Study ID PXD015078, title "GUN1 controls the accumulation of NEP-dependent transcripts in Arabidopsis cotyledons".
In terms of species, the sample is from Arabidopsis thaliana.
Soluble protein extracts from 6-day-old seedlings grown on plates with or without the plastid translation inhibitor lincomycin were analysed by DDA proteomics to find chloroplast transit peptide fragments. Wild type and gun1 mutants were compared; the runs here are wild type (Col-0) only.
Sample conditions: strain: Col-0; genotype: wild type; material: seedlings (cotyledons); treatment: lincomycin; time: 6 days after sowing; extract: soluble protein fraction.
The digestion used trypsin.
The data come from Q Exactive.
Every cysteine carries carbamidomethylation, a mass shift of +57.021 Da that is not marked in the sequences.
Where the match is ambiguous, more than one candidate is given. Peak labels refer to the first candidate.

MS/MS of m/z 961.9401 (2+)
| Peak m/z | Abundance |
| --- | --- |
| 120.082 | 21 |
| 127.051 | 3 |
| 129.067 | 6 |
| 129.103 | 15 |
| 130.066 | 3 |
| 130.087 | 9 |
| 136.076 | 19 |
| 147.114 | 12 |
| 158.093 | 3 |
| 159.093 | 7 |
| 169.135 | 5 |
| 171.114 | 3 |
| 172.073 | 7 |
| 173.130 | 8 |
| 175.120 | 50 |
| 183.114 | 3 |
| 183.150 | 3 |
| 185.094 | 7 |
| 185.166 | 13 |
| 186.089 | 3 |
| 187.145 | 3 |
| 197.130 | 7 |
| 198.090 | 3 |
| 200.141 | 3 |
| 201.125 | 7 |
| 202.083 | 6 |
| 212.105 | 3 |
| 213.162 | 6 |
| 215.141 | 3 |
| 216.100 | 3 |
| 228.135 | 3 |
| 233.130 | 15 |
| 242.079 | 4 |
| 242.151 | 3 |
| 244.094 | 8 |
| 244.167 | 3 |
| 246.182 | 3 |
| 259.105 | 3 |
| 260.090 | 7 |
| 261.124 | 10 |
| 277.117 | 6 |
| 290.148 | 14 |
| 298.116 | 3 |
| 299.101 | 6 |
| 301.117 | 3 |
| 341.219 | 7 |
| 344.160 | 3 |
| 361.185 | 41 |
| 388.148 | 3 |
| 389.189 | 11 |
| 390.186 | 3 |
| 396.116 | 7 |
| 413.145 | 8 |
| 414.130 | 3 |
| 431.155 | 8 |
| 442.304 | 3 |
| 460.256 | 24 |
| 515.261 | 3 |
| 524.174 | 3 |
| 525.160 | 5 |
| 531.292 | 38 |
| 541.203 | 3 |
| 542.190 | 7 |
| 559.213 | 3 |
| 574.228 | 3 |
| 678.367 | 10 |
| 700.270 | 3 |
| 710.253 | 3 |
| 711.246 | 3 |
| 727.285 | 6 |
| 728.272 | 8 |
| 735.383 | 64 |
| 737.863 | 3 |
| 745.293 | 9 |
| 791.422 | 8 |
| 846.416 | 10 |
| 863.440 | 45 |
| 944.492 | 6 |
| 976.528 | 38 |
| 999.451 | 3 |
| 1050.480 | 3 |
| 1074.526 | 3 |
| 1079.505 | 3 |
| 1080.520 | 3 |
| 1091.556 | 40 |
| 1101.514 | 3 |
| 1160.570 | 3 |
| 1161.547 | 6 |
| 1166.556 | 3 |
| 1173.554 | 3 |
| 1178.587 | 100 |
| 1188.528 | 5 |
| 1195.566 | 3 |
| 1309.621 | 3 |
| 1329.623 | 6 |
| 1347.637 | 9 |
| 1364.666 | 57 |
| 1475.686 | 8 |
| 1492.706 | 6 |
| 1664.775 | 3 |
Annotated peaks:
* 175.120 = y1
* 290.148 = y2
* 361.185 = y3
* 460.256 = y4
* 531.292 = y5
* 678.367 = y6
* 735.383 = y7
* 863.440 = y8
* 976.528 = y9
* 1091.556 = y10
* 1178.587 = y11
* 1364.666 = y12
* 1664.775 = y15
* 172.073 = b2
* 259.105 = b3
* 431.155 = b5
* 559.213 = b6
* 745.293 = b7
* 158.093 = y1-NH3
* 344.160 = y3-NH3
* 846.416 = y8-NH3
* 1074.526 = y10-NH3
* 1160.570 = y11-H2O
* 1347.637 = y12-NH3
* 737.863 = y13-H2O^2
* 242.079 = b3-NH3
* 298.116 = b4-H2O
* 299.101 = b4-NH3
* 413.145 = b5-H2O
* 414.130 = b5-NH3
* 541.203 = b6-H2O
* 542.190 = b6-NH3
* 727.285 = b7-H2O
* 728.272 = b7-NH3
* 171.114 = int. AV
* 186.089 = int. QG
* 202.083 = int. NS
* 216.100 = int. DQ-CO
* 242.151 = int. LQ
* 244.094 = int. DQ
* 260.090 = int. SGD
* 301.117 = int. GDQ
* 388.148 = int. SGDQ
* 120.082 = immonium F
* 159.093 = immonium W
Call: GNSGDQWSDLQGFAVADR
ID confidence: very high, 99%
Modified residues: none; Calculated mass: 1921.8555 Da; Bond coverage: 15 of 17; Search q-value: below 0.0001; Precursor neutral mass: 1921.866 Da; Order taken from the database: G1-N2, G4-D5